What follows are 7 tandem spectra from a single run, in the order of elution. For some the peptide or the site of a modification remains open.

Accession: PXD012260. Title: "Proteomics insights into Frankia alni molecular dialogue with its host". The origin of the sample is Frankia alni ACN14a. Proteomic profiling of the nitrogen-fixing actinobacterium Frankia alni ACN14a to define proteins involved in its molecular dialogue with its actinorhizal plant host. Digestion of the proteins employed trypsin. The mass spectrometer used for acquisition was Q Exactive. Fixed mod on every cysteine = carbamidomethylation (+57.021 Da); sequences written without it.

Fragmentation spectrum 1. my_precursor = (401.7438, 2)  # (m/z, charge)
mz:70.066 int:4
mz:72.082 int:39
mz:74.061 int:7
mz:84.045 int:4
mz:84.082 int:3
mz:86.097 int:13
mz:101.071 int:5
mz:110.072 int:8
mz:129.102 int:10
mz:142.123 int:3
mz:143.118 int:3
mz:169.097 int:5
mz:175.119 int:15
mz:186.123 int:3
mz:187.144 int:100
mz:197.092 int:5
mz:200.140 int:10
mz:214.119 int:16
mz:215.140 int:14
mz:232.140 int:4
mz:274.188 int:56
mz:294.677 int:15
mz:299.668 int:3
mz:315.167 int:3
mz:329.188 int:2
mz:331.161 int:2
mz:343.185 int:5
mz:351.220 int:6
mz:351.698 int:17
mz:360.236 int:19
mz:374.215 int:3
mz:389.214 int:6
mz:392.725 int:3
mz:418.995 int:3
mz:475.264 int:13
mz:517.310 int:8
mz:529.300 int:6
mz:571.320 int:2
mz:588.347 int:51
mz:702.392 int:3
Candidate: TIAKDVR (confidence 0.99)
Chemical formula: C34H63N11O11
Monoisotopic mass: 801.4709 Da
Source protein: DNA gyrase subunit A (gyrA, Q0RUP1)
Protein positions: 785-791
Fragment ions: 187.144 = a2, 274.188 = y2, 588.347 = y5, 72.082 = imm. V, 175.119 = y1, 294.677 = y5^2+, 215.140 = b2, 86.097 = imm. L/I, 200.140 = internal AK, 517.310 = y4, 74.061 = a1, 529.300 = b5, 389.214 = y3, 351.220 = y6^2+, 315.167 = internal AKD, 84.082 = imm. K-NH3, 571.320 = y5-NH3

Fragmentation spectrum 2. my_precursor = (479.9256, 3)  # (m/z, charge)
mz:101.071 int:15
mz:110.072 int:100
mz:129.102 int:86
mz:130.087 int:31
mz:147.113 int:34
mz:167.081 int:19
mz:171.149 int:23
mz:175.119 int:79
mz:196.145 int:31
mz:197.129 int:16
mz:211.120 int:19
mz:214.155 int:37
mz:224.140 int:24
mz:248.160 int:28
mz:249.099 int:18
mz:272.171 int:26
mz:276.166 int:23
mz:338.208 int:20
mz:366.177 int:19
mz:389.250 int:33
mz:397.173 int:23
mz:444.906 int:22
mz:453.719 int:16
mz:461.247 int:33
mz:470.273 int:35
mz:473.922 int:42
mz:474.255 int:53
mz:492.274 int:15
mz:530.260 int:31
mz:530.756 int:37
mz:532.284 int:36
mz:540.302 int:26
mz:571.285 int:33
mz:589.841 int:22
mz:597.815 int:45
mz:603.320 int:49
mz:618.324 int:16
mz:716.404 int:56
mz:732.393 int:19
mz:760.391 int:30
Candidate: NKDDRPQLPTPR at M+1 (confidence 0.80) / something unlisted (confidence 0.20)
Fragment ions: 175.119 = y1, 597.815 = y10^2+, 470.273 = y4, 272.171 = y2, 540.302 = y9^2+, 101.071 = imm. Q

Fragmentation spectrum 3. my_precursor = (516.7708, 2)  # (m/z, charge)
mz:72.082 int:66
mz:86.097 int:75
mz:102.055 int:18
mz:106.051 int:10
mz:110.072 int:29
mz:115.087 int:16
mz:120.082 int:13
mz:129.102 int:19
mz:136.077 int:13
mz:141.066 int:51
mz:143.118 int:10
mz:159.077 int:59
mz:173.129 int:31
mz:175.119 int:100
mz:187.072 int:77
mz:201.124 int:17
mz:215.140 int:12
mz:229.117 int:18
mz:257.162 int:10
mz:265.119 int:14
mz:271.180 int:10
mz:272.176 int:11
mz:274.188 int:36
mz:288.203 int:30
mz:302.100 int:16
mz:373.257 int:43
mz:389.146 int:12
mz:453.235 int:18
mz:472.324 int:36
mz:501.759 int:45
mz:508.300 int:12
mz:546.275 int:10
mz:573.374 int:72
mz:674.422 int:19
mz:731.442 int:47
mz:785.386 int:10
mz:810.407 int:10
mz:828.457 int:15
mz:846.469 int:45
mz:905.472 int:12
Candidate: ADDGTTVVVR (confidence 0.99)
Chemical formula: C42H73N13O17
Monoisotopic mass: 1031.5247 Da
Source protein: DNA topoisomerase 1 (topA, Q0RBI4)
Protein positions: 686-695
Fragment ions: 175.119 = y1, 187.072 = b2, 573.374 = y5, 72.082 = imm. V, 159.077 = a2, 731.442 = y7, 846.469 = y8, 373.257 = y3, 274.188 = y2, 472.324 = y4, 173.129 = internal TV-CO, 674.422 = y6, 201.124 = internal TV, 302.100 = b3, 828.457 = y8-H2O, 257.162 = y2-NH3

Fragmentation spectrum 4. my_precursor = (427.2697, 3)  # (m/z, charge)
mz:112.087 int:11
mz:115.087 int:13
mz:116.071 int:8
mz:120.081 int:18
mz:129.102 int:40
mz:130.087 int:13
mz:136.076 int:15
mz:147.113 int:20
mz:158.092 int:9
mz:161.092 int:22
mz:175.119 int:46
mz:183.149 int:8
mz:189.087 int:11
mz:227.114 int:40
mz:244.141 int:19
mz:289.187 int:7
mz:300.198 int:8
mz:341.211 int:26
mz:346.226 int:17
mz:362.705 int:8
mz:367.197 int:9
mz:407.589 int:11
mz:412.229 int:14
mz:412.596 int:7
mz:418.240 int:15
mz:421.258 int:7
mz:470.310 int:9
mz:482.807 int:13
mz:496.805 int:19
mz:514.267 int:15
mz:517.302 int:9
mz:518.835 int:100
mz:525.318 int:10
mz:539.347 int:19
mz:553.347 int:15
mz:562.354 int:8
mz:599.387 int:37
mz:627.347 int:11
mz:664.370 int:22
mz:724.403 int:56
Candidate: SRPAIRPTLLR (confidence 0.99)
Chemical formula: C56H102N20O14
Monoisotopic mass: 1278.7884 Da
Source protein: Glycosyl transferase (FRAAL1237, Q0RRC2)
Protein positions: 430-440
Fragment ions: 518.835 = y9^2+, 175.119 = y1, 227.114 = b2-NH3, 599.387 = y5, 341.211 = b6^2+, 244.141 = b2, 496.805 = b9^2+, 346.226 = y9^3+, 553.347 = b10^2+, 412.229 = b4, 112.087 = imm. R-NH3, 525.318 = b5, 470.310 = y8^2+, 158.092 = y1-NH3, 300.198 = y5^2+

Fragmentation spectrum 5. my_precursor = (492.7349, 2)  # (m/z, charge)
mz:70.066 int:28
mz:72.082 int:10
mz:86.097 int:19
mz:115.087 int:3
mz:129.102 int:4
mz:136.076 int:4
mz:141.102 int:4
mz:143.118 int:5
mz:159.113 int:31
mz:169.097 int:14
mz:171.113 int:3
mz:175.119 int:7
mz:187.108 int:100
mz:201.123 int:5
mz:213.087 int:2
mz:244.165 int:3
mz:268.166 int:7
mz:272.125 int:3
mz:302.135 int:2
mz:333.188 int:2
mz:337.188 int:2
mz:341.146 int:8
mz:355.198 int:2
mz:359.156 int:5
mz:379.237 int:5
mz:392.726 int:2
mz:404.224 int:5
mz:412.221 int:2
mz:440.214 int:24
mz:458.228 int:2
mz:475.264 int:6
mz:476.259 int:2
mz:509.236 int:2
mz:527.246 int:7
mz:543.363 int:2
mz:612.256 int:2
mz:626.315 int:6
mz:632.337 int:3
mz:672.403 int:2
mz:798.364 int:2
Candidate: SVGDPAVGDPA (confidence 0.99)
Chemical formula: C41H65N11O17
Monoisotopic mass: 983.4560 Da
Source protein: Ribulose-phosphate 3-epimerase (rpe, Q0RF91)
Protein positions: 235-245
Fragment ions: 187.108 = b2, 159.113 = a2, 70.066 = imm. P, 440.214 = y5-H2O, 169.097 = b2-H2O, 72.082 = imm. V, 341.146 = b4-H2O, 268.166 = internal PAV, 527.246 = b6, 626.315 = b7, 143.118 = internal AV-CO, 359.156 = b4, 171.113 = internal AV, 272.125 = internal VGD, 302.135 = y3, 213.087 = internal DP, 798.364 = b9, 509.236 = b6-H2O, 458.228 = y5

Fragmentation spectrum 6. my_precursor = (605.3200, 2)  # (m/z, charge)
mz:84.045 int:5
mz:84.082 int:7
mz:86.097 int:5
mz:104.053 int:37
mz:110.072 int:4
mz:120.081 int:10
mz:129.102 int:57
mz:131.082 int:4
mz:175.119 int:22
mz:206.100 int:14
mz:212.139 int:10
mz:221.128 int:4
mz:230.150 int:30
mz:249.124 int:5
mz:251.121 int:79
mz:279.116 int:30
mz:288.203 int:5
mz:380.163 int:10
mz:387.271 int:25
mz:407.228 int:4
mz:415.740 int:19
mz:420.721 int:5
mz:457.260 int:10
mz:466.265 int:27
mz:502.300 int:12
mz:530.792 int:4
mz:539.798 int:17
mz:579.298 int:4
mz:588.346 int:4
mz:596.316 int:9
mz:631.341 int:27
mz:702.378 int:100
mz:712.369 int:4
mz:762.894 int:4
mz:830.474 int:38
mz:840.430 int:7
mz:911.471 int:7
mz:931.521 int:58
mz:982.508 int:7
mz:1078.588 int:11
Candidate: MFTKAEDVLR (confidence 0.99)
Chemical formula: C53H88N14O16S
Monoisotopic mass: 1208.6223 Da
Fragment ions: 702.378 = y6, 251.121 = a2, 931.521 = y8, 830.474 = y7, 104.053 = imm. M, 230.150 = internal TK, 279.116 = b2, 466.265 = y8^2+, 631.341 = y5, 387.271 = y3, 175.119 = y1, 415.740 = y7^2+, 539.798 = y9^2+, 502.300 = y4, 1078.588 = y9, 457.260 = y8-H2O^2+, 380.163 = b3, 120.081 = imm. F, 212.139 = internal TK-H2O, 596.316 = precursor-H2O^2+, 84.082 = imm. K-NH3, 288.203 = y2, 249.124 = internal FT, 86.097 = imm. L/I, 84.045 = imm. E-H2O, 530.792 = y9-H2O^2+, 407.228 = y7-NH3^2+, 221.128 = internal FT-CO, 579.298 = b5
Likely also present: ASMTAEQLAAHDATLQR [z=3] - 588.346 = y5, 840.430 = y7, 911.471 = y8, 982.508 = y9

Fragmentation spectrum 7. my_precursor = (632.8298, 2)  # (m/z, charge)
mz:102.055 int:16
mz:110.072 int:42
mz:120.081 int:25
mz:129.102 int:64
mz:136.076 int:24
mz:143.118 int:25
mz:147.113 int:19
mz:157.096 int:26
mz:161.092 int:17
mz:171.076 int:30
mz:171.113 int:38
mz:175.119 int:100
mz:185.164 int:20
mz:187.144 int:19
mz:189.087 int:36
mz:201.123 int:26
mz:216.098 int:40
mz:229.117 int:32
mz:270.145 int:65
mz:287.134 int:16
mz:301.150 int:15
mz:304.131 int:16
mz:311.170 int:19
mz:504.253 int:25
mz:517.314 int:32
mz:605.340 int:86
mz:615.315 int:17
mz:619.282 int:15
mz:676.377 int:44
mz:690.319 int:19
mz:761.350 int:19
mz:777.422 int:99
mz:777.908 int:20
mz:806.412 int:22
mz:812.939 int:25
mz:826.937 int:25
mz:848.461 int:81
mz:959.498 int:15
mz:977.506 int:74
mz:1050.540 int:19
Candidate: STVEATAPFVSR (confidence 0.99)
Chemical formula: C55H89N15O19
Monoisotopic mass: 1263.6459 Da
Source protein: FAD-binding PCMH-type domain-containing protein (FRAAL0048, Q0RUK8)
Protein positions: 460-471
Fragment ions: 175.119 = y1, 777.422 = y7, 605.340 = y5, 848.461 = y8, 977.506 = y9, 270.145 = b3-H2O, 676.377 = y6, 189.087 = b2, 229.117 = internal VE, 171.076 = b2-H2O, 201.123 = internal TV, 120.081 = imm. F, 161.092 = a2, 102.055 = imm. E, 959.498 = y9-H2O